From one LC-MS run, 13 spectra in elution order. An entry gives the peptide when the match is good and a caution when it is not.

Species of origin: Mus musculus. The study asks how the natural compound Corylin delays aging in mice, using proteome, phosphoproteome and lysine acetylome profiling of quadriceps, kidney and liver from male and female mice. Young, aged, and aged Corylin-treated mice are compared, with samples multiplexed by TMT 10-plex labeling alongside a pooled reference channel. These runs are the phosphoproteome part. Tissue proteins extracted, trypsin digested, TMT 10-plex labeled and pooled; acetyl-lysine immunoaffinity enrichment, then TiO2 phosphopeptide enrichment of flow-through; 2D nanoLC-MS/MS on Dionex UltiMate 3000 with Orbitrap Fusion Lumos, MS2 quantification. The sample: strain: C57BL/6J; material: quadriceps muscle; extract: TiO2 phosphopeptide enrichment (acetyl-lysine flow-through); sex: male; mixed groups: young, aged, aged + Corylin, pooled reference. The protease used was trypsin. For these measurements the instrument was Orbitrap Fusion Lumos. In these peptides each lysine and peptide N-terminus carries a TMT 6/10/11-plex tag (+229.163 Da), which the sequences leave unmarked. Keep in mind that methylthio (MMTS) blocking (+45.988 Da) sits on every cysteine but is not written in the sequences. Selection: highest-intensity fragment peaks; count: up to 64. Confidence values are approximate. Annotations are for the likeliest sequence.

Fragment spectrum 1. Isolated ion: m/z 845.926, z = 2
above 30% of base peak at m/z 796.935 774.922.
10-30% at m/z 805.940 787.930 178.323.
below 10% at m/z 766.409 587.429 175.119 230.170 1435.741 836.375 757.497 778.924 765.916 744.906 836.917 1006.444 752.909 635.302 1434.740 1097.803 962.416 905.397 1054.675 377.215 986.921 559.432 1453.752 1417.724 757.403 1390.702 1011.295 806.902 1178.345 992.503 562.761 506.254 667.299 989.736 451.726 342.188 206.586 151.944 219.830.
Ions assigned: y1 +R 175.119 | y3 +TT 377.215 | y4 +E 506.254 | y5 +E 635.302 | y7 +NS 836.375 | b1 +K 587.429 | y8-H3PO4 905.397 | y9-H3PO4 1006.444 | b3-H3PO4 757.497 | a1 559.432 | parent-H3PO4²⁺ 796.935 | parent-H2O²⁺ 836.917 | cleaved tag 230.170
Leading candidate: KTS[Phospho]NSEETTR (0.90); KT[Phospho]SNSEETTR (0.05)
The doubt is over which residue is modified.

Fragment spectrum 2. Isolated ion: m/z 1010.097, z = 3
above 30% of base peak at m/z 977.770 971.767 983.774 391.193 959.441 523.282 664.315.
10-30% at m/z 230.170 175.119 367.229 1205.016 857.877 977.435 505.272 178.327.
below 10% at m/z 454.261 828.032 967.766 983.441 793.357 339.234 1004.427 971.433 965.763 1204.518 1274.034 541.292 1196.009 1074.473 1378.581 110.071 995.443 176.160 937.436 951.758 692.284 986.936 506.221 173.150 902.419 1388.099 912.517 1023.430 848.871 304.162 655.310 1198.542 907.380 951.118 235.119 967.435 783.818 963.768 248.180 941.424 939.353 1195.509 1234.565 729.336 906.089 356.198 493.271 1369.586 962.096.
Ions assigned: y1 +R 175.119 | y2 +E 304.162 | y3 +S 391.193 | y4 +D 506.221 | y6 +GE 692.284 | y8 +PL 902.419 | y9 +G 959.441 | y10 +D 1074.473 | y12²⁺ +PR 664.315 | y14²⁺ +EE 793.357 | y15²⁺ +E 857.877 | y18²⁺ +SED 1023.430 | y21²⁺ +PHQ 1204.518 | b1 +H 367.229 | b2 +S 454.261 | y9-H2O 941.424 | y12-H2O²⁺ 655.310 | y15-H2O²⁺ 848.871 | y21-H2O²⁺ 1195.509 | y21-NH3²⁺ 1196.009 | b3-H3PO4 523.282 | a1 339.234 | parent-H3PO4³⁺ 977.435 | parent-NH3³⁺ 1004.427 | internal PH 235.119 | H immonium 110.071 | cleaved tag 230.170 | y21²⁺ isotope 1205.016
Leading candidate: HSS[Phospho]PHQSEDEEEPRDGPLGEDSER (0.90); HSSPHQS[Phospho]EDEEEPRDGPLGEDSER (0.05)
The doubt is over which residue is modified.

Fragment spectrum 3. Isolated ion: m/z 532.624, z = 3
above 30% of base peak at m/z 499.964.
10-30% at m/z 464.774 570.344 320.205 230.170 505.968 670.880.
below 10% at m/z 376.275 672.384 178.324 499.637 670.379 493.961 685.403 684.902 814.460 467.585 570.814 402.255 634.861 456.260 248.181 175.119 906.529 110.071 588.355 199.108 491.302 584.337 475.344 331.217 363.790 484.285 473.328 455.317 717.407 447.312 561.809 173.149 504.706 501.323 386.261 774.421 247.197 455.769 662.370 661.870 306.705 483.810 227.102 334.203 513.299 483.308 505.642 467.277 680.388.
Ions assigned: y1 +K 376.275 | y2 +D 491.302 | y6²⁺ 464.774 | b1 +T 331.217 | b2 +A 402.255 | b3 +V 501.323 | y4-NH3 717.407 | y5-NH3 814.460 | y6-H2O²⁺ 455.769 | y6-NH3²⁺ 456.260 | y9-H3PO4²⁺ 584.337 | b3-H2O 483.308 | b4-H3PO4 570.344 | b9-H3PO4²⁺ 561.809 | a3 473.328 | parent-H3PO4³⁺ 499.964 | cleaved tag 230.170
Leading candidate: TAVS[Phospho]PPSRDK (0.95)

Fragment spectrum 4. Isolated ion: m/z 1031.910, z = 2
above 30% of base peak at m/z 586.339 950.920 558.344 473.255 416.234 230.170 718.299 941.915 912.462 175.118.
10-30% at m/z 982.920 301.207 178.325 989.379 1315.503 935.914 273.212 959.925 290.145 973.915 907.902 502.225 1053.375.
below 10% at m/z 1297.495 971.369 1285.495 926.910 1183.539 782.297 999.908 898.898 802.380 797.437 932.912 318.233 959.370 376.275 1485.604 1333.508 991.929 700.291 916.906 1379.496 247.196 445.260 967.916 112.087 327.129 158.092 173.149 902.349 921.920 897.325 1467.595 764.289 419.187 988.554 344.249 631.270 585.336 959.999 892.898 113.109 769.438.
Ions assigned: y1 +R 175.118 | y2 +D 290.145 | y3 +E 419.187 | y6 +SEM[Oxidation] 782.297 | y7 +D 897.325 | b1 +A 301.207 | b2 +D 416.234 | b3 +G 473.255 | b4 +I 586.339 | b6 +PN 797.437 | b7 +D 912.462 | y1-NH3 158.092 | y4-CH4SO 502.225 | y5-CH4SO 631.270 | y6-CH4SO 718.299 | y6-H2O 764.289 | y9-H3PO4 1053.375 | y12-H3PO4 1379.496 | b10-H3PO4 1183.539 | a1 273.212 | a3 445.260 | a4 558.344 | a6 769.438 | parent-H3PO4²⁺ 982.920 | parent-CH4SO²⁺ 999.908 | internal PND 327.129 | R-NH3 immonium 112.087 | cleaved tag 230.170
Leading candidate: ADGIPNDSS[Phospho]DSEM[Oxidation]EDR (0.60); ADGIPNDS[Phospho]SDSEM[Oxidation]EDR (0.35)
The doubt is over which residue is modified.

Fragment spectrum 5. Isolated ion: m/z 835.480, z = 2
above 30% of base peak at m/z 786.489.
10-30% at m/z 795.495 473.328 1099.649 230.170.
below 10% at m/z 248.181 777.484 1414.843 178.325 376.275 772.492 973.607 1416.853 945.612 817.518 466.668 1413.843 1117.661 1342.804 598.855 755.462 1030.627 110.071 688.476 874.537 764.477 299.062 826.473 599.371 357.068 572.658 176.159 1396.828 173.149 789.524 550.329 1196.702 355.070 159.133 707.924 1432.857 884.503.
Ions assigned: y1 +K 376.275 | y2 +P 473.328 | b2 +TK 688.476 | b3 +E 817.518 | b4 +G 874.537 | b5 +V 973.607 | b6 +G 1030.627 | y4-H3PO4 599.371 | y6-H3PO4 755.462 | y7-H3PO4 884.503 | b7-H3PO4 1099.649 | b7-H3PO4²⁺ 550.329 | b8-H3PO4 1196.702 | b8-H3PO4²⁺ 598.855 | a3 789.524 | a5 945.612 | parent-H3PO4²⁺ 786.489 | parent-H2O²⁺ 826.473 | cleaved tag 230.170
Leading candidate: TKEGVGS[Phospho]PK (0.99)

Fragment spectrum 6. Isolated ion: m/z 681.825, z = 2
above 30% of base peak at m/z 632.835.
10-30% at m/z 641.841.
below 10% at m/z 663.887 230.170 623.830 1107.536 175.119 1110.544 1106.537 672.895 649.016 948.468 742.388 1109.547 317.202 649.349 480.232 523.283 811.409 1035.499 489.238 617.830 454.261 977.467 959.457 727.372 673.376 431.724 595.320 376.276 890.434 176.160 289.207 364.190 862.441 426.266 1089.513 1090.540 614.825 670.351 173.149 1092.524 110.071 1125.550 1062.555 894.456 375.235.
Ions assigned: y1 +R 175.119 | y3 +SI 375.235 | y5 +GY 595.320 | y6 +F 742.388 | b1 +S 317.202 | b2 +H 454.261 | y7-H3PO4 811.409 | y8-H3PO4 948.468 | b3-H3PO4 523.283 | b4-H3PO4 670.351 | b5-H3PO4 727.372 | b5-H3PO4²⁺ 364.190 | b6-H3PO4 890.434 | b7-H3PO4 977.467 | b7-H3PO4²⁺ 489.238 | a1 289.207 | a2 426.266 | parent-H3PO4²⁺ 632.835 | H immonium 110.071 | cleaved tag 230.170
Leading candidate: SHS[Phospho]FGYSIR (0.99)

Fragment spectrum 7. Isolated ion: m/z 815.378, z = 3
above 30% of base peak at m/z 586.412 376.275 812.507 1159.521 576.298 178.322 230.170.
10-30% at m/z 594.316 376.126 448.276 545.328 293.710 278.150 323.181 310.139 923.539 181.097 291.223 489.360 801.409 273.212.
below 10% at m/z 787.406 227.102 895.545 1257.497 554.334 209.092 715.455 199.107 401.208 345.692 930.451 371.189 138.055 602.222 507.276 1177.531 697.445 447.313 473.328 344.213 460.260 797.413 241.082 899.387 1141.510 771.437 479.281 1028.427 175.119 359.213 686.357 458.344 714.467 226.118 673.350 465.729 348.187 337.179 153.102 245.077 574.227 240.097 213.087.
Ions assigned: y1 +K 376.275 | y2 +L 489.360 | y3 +P 586.412 | y3²⁺ 293.710 | y4 +E 715.455 | y5 +P 812.507 | y8²⁺ +PPT[Phospho] 594.316 | b2 +GG 344.213 | b3 +Y 507.276 | b6 +S[Phospho]PQ 899.387 | b7 +E 1028.427 | b10 +GGD 1257.497 | y4-H2O 697.445 | y6-H3PO4 895.545 | y6-H3PO4²⁺ 448.276 | y8-H3PO4²⁺ 545.328 | b4-H3PO4 576.298 | b5-H3PO4 673.350 | b6-H3PO4 801.409 | b7-H3PO4 930.451 | b10-H3PO4 1159.521 | a3 479.281 | internal PE-CO 199.107 | internal PE-H2O 209.092 | internal DP 213.087 | internal PQ 226.118 | internal PE 227.102 | internal DPP 310.139 | internal PPT[Phospho] 376.126 | internal PPT[Phospho]PE 602.222 | cleaved tag 230.170
Leading candidate: GGYS[Phospho]PQEGGDPPT[Phospho]PEPLK (0.99)

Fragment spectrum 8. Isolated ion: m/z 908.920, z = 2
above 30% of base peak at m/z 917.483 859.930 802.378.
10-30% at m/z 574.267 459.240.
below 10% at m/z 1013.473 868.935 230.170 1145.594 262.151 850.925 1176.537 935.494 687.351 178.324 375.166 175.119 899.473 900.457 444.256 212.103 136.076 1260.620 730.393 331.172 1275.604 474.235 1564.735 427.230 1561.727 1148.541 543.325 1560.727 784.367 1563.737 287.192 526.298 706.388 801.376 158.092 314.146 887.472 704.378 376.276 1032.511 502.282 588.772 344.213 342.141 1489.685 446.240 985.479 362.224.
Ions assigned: y1 +R 175.119 | y2 +S 262.151 | b1 +G 287.192 | b2 +G 344.213 | b3 +D 459.240 | b4 +D 574.267 | b5 +L 687.351 | b6 +D 802.378 | b8 +PN 1013.473 | b9 +Y 1176.537 | b10 +V 1275.604 | y1-NH3 158.092 | y3-H3PO4 331.172 | y4-H3PO4 444.256 | y5-H3PO4 543.325 | y6-H3PO4 706.388 | y8-H3PO4 917.483 | y9-H3PO4 1032.511 | y10-H3PO4 1145.594 | y11-H3PO4 1260.620 | b6-H2O 784.367 | a8 985.479 | a9 1148.541 | parent-H3PO4²⁺ 859.930 | internal PN 212.103 | internal PNY 375.166 | internal PNYV 474.235 | Y immonium 136.076 | cleaved tag 230.170
Leading candidate: GGDDLDPNYVLS[Phospho]SR (0.95)

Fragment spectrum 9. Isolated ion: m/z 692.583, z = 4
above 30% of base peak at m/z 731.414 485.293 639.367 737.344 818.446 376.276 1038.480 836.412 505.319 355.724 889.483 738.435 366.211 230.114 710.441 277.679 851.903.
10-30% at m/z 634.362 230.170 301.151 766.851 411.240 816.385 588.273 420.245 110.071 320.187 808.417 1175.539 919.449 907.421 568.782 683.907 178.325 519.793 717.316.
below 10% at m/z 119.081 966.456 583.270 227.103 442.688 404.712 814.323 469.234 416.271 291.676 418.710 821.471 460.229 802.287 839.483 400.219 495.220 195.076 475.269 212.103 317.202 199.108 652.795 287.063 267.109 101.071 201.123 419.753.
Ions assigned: y1 +K 376.276 | y2 +E 505.319 | y3 +E 634.362 | y4 +P 731.414 | y4²⁺ 366.211 | y5 +S 818.446 | y6 +A 889.483 | y7 +C 1038.480 | y8 +H 1175.539 | y8²⁺ 588.273 | y9²⁺ +E 652.795 | y10²⁺ +E 717.316 | y11²⁺ +V 766.851 | y12²⁺ +V 816.385 | y13²⁺ +A 851.903 | y15²⁺ +TQ 966.456 | b1 +S 317.202 | b2 +V 416.271 | b3 +S[Phospho] 583.270 | b5 +PG 737.344 | b6 +V 836.412 | y14-NH3²⁺ 907.421 | b3-H3PO4 485.293 | b5-H3PO4 639.367 | b6-H3PO4 738.435 | b7-H3PO4 839.483 | b7-H2O 919.449 | a6 808.417 | internal PE-CO 199.108 | internal VT 201.123 | internal TQ-H2O 212.103 | internal PE 227.103 | internal TQ 230.114 | internal EH 267.109 | internal HC 287.063 | internal TQA 301.151 | internal VTQA 400.219 | internal VEEH 495.220 | Q immonium 101.071 | H immonium 110.071 | cleaved tag 230.170
Leading candidate: SVS[Phospho]PGVTQAVVEEHCASPEEK (0.99)

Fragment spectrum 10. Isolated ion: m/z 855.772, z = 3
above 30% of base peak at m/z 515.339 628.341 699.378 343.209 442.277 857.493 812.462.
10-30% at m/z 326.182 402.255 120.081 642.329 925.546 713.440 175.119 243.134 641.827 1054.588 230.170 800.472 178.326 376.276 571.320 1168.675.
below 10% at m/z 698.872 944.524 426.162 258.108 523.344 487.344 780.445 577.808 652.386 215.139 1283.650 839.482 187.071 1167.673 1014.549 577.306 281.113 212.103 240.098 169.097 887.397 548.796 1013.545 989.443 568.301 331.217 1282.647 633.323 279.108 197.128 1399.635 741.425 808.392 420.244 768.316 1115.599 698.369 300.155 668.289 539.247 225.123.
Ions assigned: y1 +R 175.119 | y3 +PA 343.209 | y4 +V 442.277 | y5 +E 571.320 | y6 +G 628.341 | y7 +A 699.378 | y8 +L 812.462 | y9 +L 925.546 | y10 +E 1054.588 | y11 +L 1167.673 | b1 +T 331.217 | b2 +A 402.255 | b3 +L 515.339 | b5 +PT 713.440 | b6 +S 800.472 | b7 +G 857.493 | b8 +S 944.524 | y3-NH3 326.182 | b7-H2O 839.482 | b9-H3PO4 1013.545 | a3 487.344 | internal PA 169.097 | internal GE 187.071 | internal VP 197.128 | internal EL-CO 215.139 | internal EL-H2O 225.123 | internal AGE-H2O 240.098 | internal EL 243.134 | internal AGE 258.108 | internal GEL 300.155 | cleaved tag 230.170 | b9-H3PO4 isotope 1014.549
Leading candidate: TALPTSGSS[Phospho]TGELELLAGEVPAR (0.95)

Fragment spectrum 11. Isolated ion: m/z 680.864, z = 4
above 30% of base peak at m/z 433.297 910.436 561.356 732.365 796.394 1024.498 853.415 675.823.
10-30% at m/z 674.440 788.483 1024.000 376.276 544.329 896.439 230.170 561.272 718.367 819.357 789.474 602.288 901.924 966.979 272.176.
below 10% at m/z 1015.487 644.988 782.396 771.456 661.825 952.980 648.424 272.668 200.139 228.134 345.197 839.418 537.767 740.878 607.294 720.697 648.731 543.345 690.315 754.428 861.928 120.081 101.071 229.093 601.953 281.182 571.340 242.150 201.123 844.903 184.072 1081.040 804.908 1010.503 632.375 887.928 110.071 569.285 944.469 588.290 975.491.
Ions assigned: y1 +K 376.276 | y2 +G 433.297 | y3 +Q 561.356 | y3²⁺ 281.182 | y4 +L 674.440 | y5 +N 788.483 | b1 +D 345.197 | b3 +TD 561.272 | b4 +E 690.315 | b5 +E 819.357 | b7²⁺ +VR 537.767 | b8²⁺ +E 602.288 | b9²⁺ +F 675.823 | b10²⁺ +L 732.365 | b11²⁺ +Q 796.394 | b12²⁺ +N 853.415 | b13²⁺ +N 910.436 | b14²⁺ +L 966.979 | b15²⁺ +N 1024.000 | y3-H2O 543.345 | y3-NH3 544.329 | y3-NH3²⁺ 272.668 | y5-NH3 771.456 | b12-NH3²⁺ 844.903 | b13-NH3²⁺ 901.924 | b15-NH3²⁺ 1015.487 | internal NL-CO 200.139 | internal NL 228.134 | internal NN 229.093 | internal LQ 242.150 | Q immonium 101.071 | F immonium 120.081 | cleaved tag 230.170 | b15²⁺ isotope 1024.498
Leading candidate: DTDEEVREFLQNNLNLQGK (0.99)

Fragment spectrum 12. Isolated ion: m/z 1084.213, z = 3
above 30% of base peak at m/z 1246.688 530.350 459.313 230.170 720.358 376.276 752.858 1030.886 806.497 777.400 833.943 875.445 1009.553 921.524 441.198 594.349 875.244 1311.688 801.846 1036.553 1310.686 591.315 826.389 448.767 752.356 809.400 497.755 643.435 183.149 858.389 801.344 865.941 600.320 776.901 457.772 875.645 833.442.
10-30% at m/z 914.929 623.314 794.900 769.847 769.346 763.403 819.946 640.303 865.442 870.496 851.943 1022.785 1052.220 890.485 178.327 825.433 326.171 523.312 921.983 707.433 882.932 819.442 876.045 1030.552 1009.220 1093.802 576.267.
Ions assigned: y1 +K 376.276 | y2 +M[Oxidation] 523.312 | y3 +A 594.349 | y4 +L 707.433 | y5 +Y 870.496 | y9 1310.686 | b6²⁺ 497.755 | b11²⁺ 801.344 | y2-CH4SO 459.313 | y3-CH4SO 530.350 | y4-CH4SO 643.435 | y5-CH4SO 806.497 | y6-CH4SO 921.524 | y7-CH4SO 1036.553 | y9-CH4SO 1246.688 | b6-H3PO4²⁺ 448.767 | b9-H3PO4²⁺ 623.314 | b11-H3PO4²⁺ 752.356 | b13-H3PO4²⁺ 865.442 | b14-H3PO4²⁺ 921.983 | cleaved tag 230.170 | b11-H3PO4²⁺ isotope 752.858 | b11²⁺ isotope 801.846 | b13-H3PO4²⁺ isotope 865.941 | y9 isotope 1311.688
Leading candidate: RRS[Phospho]LGDM[Oxidation]SDEELLLPIDDYLAM[Oxidation]K (0.65); RRSLGDM[Oxidation]S[Phospho]DEELLLPIDDYLAM[Oxidation]K (0.20)
The doubt is over which residue is modified.

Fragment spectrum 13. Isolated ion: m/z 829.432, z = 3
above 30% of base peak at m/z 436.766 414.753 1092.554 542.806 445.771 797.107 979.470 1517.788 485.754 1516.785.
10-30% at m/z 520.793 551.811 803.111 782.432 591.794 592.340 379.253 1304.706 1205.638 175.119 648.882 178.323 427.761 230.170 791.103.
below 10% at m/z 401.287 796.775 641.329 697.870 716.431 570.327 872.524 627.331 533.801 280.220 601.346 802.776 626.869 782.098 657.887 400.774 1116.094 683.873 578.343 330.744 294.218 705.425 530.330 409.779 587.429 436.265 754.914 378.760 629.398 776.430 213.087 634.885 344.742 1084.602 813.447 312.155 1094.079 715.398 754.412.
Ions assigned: y1 +R 175.119 | y3 +LI 401.287 | y4 +E 530.330 | y5 +V 629.398 | y6 +S 716.431 | y8 +CN 979.470 | y9 +L 1092.554 | y10 +I 1205.638 | y11 +V 1304.706 | y13 +PD 1516.785 | b1 +K 587.429 | b1²⁺ 294.218 | b2²⁺ +T 344.742 | b4²⁺ +S[Phospho]D 485.754 | b6²⁺ +PD 591.794 | b7²⁺ +V 641.329 | b8²⁺ +I 697.870 | b9²⁺ +L 754.412 | y7-NH3 813.447 | b3-H3PO4²⁺ 379.253 | b4-H3PO4 872.524 | b4-H3PO4²⁺ 436.766 | b6-H3PO4 1084.602 | b6-H3PO4²⁺ 542.806 | b7-H3PO4²⁺ 592.340 | b8-H3PO4²⁺ 648.882 | b9-H3PO4²⁺ 705.425 | parent-H3PO4³⁺ 796.775 | internal DP 213.087 | internal PDV 312.155 | cleaved tag 230.170 | b9²⁺ isotope 754.914 | y13 isotope 1517.788
Leading candidate: KTS[Phospho]DPDVILCNSVELIR (0.95)